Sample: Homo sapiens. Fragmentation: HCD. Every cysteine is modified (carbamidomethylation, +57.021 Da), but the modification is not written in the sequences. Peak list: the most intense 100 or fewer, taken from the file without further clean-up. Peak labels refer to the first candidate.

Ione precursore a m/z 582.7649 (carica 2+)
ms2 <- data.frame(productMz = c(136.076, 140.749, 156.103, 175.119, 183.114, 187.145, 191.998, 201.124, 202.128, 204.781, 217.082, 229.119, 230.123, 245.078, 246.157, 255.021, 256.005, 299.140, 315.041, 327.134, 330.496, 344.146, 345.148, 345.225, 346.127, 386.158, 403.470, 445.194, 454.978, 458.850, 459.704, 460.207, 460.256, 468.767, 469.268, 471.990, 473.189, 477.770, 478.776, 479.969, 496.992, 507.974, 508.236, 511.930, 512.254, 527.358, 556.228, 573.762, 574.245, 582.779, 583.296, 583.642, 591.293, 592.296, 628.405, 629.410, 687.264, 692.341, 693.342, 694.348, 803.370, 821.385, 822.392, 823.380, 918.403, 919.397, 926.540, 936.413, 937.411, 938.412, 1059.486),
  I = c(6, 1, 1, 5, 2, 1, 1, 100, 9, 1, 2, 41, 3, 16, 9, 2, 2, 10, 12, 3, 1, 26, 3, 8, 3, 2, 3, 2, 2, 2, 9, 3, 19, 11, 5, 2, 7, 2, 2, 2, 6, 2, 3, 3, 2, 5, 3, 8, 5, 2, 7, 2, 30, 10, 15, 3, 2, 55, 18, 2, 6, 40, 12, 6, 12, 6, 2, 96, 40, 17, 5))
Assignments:
175.12	y1 +R
246.16	y2 +A
345.23	y3 +V
460.26	y4 +D
591.29	y5 +M
692.34	y6 +T
821.39	y7 +E
936.41	y8 +D
229.12	b2 +DL
344.15	b3 +D
473.19	b4 +E
803.37	y7-H2O
918.40	y8-H2O
459.70	y8-H2O^2+
556.23	b5-H2O
687.26	b6-H2O
201.12	a2
445.19	a4
573.76	prec-H2O^2+
217.08	internal DE-CO
245.08	internal DE
346.13	internal DET
202.13	a2 iso1
230.12	b2 iso1
345.15	b3 iso1
460.21	y8-H2O^2+ iso1
592.30	y5 iso1
693.34	y6 iso1
694.35	y6 iso2
822.39	y7 iso1
937.41	y8 iso1
938.41	y8 iso2
Match: DLDETMDVAR
Chance of being right: 99%
Other candidates: nothing close
Modifications: none; Monoisotopic mass: 1163.5129 Da; Mass error: +2.1 ppm; Share of listed intensity explained: 81%; Cleavages seen: 8 of 9; Taxon: Homo sapiens; Precursor neutral mass: 1163.515 Da; Order not fixed by the main ion series: D1-L2